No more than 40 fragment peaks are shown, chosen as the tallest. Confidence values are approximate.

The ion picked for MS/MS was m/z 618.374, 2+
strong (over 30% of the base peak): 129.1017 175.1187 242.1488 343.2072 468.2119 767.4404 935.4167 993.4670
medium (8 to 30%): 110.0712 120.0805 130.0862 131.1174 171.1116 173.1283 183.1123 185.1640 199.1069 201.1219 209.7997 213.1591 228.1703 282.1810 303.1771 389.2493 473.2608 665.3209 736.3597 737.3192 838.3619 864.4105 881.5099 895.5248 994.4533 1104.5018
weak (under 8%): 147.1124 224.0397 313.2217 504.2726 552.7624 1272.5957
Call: AGIVKPVLDPAR, strong, 90%
PTMs: none
Molecular formula: C56H98N16O15
Calculated monoisotopic mass: 1234.7398 Da
Intensity explained: 24%
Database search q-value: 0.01
Annotation: 175.1187 -> y1; 343.2072 -> y3; 767.4404 -> y7; 895.5248 -> y8; 242.1488 -> b3

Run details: Protease for the digest: trypsin. Source instrument: Q Exactive HF.